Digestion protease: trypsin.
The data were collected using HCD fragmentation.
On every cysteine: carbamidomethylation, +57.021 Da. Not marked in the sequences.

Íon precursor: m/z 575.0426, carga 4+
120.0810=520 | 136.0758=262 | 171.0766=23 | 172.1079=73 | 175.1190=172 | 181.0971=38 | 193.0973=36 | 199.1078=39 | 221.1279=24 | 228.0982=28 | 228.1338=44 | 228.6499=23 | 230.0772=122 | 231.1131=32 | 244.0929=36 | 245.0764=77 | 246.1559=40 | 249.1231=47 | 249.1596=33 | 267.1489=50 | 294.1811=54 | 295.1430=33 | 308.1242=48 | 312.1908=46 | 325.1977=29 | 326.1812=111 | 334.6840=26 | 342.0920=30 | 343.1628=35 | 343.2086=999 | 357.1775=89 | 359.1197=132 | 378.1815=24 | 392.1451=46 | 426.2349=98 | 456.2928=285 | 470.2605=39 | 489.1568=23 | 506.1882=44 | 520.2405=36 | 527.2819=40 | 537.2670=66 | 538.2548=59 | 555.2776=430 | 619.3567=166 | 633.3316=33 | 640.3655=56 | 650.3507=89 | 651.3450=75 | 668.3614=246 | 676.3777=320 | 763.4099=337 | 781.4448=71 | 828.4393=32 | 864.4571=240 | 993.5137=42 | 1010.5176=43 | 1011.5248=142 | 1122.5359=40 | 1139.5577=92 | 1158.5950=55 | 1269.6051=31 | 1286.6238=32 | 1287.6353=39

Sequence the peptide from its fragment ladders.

In neutral form, the 4+ precursor at m/z 575.0426 has a mass of 2296.141 Da.

For the y series, read from the C-terminus and start from water plus a proton (19.018):
y1 175.1190: +156.1012 = R
y2 246.1559: +71.0369 = A
y3 343.2086: +97.0527 = P
y4 456.2928: +113.0842 = L/I
y5 619.3567: +163.0639 = Y
y6 676.3777: +57.0210 = G
y7 763.4099: +87.0322 = S
y8 864.4571: +101.0472 = T
y9 1011.5248: +147.0677 = F
y10 1158.5950: +147.0702 = F
y11 1287.6353: +129.0403 = E
Delta mass, final y ion to intact peptide (MH+): 1009.51 = a gap (residues unknown)

Starting from a proton (1.007), the b series reads from the N-terminus:
b2 199.1078: +198.1005 = a gap that fits P + T (order open)
b3 312.1908: +113.0830 = L/I
b4 426.2349: +114.0441 = N
b5 555.2776: +129.0427 = E
b6 668.3614: +113.0838 = L/I
b7 781.4448: +113.0834 = L/I
b9 1010.5176: +229.0728 = a gap that fits D + N (order open)
b10 1139.5577: +129.0401 = E
b11 1286.6238: +147.0661 = F

Reading, N- to C-terminus: [gap 198.1005]LNELL[gap 229.0728]EFFTSGYLPAR (unresolved stretches are given as masses). L is written for L/I.

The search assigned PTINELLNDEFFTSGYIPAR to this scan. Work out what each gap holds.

PT weighs 198.100, for the gap of 198.1005.
ND weighs 229.070, for the gap of 229.0728.
Peptide mass: 2296.138 Da (calculated).

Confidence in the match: 0.99
Peak labels: immonium F = 120.08, immonium Y = 136.08, y3(2+) = 172.11, y1 = 175.12, b2-H2O = 181.10, b2 = 199.11, internal FT-CO = 221.13, internal IN = 228.13, y4(2+) = 228.65, internal ND = 230.08, internal FT-H2O = 231.11, internal NE = 244.09, internal DE = 245.08, y2 = 246.16, internal FT = 249.12, internal FF-CO = 267.15, b3-H2O = 294.18, internal FF = 295.14, internal SGY = 308.12, b3 = 312.19, y3-H2O = 325.20, y3-NH3 = 326.18, internal LND = 343.16, y3 = 343.21, internal INE = 357.18, internal NDE = 359.12, internal DEF = 392.15, b4 = 426.23, y4 = 456.29, internal INEL = 470.26, internal NDEF = 506.19, a5 = 527.28, b5-H2O = 537.27, b5-NH3 = 538.25, b5 = 555.28, y5 = 619.36, a6 = 640.37, b6-H2O = 650.35, b6 = 668.36, y6 = 676.38, y7 = 763.41, b7 = 781.44, y8 = 864.46, y9-H2O = 993.51, b9 = 1010.52, y9 = 1011.52, b10-NH3 = 1122.54, b10 = 1139.56, y10 = 1158.60, b11-NH3 = 1269.61, b11 = 1286.62, y11 = 1287.64